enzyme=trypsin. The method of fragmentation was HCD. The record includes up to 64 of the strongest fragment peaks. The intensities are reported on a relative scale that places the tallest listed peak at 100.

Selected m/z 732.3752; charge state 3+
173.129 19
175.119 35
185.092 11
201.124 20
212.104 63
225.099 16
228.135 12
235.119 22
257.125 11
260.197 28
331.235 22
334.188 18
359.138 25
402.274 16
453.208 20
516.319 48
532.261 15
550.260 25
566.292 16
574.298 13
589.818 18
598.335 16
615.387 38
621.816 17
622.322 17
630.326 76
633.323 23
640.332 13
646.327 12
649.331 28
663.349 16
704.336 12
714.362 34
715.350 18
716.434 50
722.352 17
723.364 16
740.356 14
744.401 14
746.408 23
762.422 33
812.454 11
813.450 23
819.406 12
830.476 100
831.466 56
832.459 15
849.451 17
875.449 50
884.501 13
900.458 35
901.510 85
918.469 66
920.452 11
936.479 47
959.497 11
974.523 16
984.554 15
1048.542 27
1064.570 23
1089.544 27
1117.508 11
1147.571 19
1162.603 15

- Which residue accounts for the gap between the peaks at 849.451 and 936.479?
  The step is 87.028; serine (S) has residue mass 87.032 and matches it.

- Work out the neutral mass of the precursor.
  Multiplying (m/z − 1.00728) by 3 gives a neutral mass of 2194.104 Da.

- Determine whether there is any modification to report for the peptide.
  Yes; oxidation on M12.

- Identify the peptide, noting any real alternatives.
  VPHSLDLSSPNM(+15.99)ANTVNAALK
How sure: almost certain, 99%
Alternatives: none found

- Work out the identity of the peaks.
  int SL-CO (173.129), int SP (185.092), int SL (201.124), int PN (212.104), int HS (225.099), int PH (235.119), int NAA (257.125), y2 (260.197), y3 (331.235), b3 (334.188), int PNM(+15.99) (359.138), y4 (402.274), int HSLD (453.208), y5 (516.319), int PHSLD (550.260), b11^2 (574.298), y6 (615.387), y12-NH3^2 (621.816), y12-NH3^2+i (622.322), y12^2 (630.326), b6 (649.331), int PHSLDL (663.349), y7 (716.434), b14^2 (740.356), b7-H2O (744.401), b7 (762.422), y8-H2O (812.454), y8-NH3 (813.450), y8 (830.476), b8 (849.451), y9 (901.510), b9-H2O (918.469), b9 (936.479), y10-CH4SO (984.554), y10 (1048.542), b11 (1147.571), y11 (1162.603)

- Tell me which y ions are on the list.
  y2, y3, y4, y5, y6, y7, y8, y9, y10, y11 and y12.